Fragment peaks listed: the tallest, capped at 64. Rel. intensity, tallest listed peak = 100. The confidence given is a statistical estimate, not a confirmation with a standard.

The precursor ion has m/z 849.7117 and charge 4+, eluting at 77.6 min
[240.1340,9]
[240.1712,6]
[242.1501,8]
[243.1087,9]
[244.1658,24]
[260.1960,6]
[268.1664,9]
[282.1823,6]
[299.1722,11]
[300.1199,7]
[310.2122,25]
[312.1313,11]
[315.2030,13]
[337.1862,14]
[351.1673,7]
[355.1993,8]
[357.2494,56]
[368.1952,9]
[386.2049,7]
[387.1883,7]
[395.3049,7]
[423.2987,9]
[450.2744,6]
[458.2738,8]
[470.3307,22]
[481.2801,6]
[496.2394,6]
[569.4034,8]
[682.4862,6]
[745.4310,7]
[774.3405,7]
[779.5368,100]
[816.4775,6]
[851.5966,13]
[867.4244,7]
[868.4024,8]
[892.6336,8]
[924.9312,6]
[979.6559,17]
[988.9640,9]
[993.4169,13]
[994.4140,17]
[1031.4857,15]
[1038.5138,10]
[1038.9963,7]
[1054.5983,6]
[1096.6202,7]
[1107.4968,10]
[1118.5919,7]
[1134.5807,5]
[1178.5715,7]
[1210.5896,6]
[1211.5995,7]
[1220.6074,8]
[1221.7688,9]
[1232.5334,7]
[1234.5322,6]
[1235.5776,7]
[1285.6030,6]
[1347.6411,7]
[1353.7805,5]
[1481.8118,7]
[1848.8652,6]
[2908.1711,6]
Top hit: EKEYLQSQHFGC[Carbamidomethyl]LLDAGVVNQSIPLVLPIK (very likely)
PTMs: carbamidomethylation on C12
Calculated monoisotopic mass: 3394.7959 Da
Precursor mass error: +6.4 ppm
Cleavages seen: 15 of 29
From protein: Uncharacterized protein (RRG08_062073, A0AAE0ZI26)
Residues: 402-431
Organism: Elysia crispata
Residues the ladder does not order: E1-E3, Y4-G11, C12-L14, A16-G17, N20-Q21, I29-K30
Matched peaks:
[240.1340,9] "b2-H2O+"
[240.1712,6] "n/a"
[242.1501,8] "int LQ"
[243.1087,9] "int NQ"
[244.1658,24] "n/a"
[260.1960,6] "y2+"
[268.1664,9] "n/a"
[282.1823,6] "n/a"
[299.1722,11] "n/a"
[300.1199,7] "n/a"
[310.2122,25] "int PLV"
[312.1313,11] "n/a"
[315.2030,13] "n/a"
[337.1862,14] "n/a"
[351.1673,7] "n/a"
[355.1993,8] "n/a"
[357.2494,56] "y3+"
[368.1952,9] "n/a"
[386.2049,7] "n/a"
[387.1883,7] "b3+"
[395.3049,7] "n/a"
[423.2987,9] "int IPLV"
[450.2744,6] "n/a"
[458.2738,8] "n/a"
[470.3307,22] "y4+"
[481.2801,6] "n/a"
[496.2394,6] "n/a"
[569.4034,8] "y5+"
[682.4862,6] "y6+"
[745.4310,7] "n/a"
[774.3405,7] "n/a"
[779.5368,100] "y7+"
[816.4775,6] "n/a"
[851.5966,13] "n/a"
[867.4244,7] "b14++"
[868.4024,8] "n/a"
[892.6336,8] "y8+"
[924.9312,6] "b15++"
[979.6559,17] "y9+"
[988.9640,9] "b17++"
[993.4169,13] "n/a"
[994.4140,17] "n/a"
[1031.4857,15] "n/a"
[1038.5138,10] "b18++"
[1038.9963,7] "n/a"
[1054.5983,6] "n/a"
[1096.6202,7] "n/a"
[1107.4968,10] "n/a"
[1118.5919,7] "n/a"
[1134.5807,5] "n/a"
[1178.5715,7] "n/a"
[1210.5896,6] "n/a"
[1211.5995,7] "n/a"
[1220.6074,8] "n/a"
[1221.7688,9] "y11+"
[1232.5334,7] "n/a"
[1234.5322,6] "n/a"
[1235.5776,7] "n/a"
[1285.6030,6] "n/a"
[1347.6411,7] "b11+"
[1353.7805,5] "n/a"
[1481.8118,7] "n/a"
[1848.8652,6] "b15+"
[2908.1711,6] "n/a"

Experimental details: The sample is from Elysia crispata. Mucus extracted in Tris/urea/SDS buffer, reduced, alkylated, acetone-precipitated; SDS-PAGE, in-gel trypsin digestion; nanoLC (EASY-Spray C18, 120 min gradient) on Q Exactive Orbitrap MS/MS. Conditions of this sample: material: mucus; time: adult. Digestion: trypsin. Note that the data were acquired on Q Exactive with HCD fragmentation.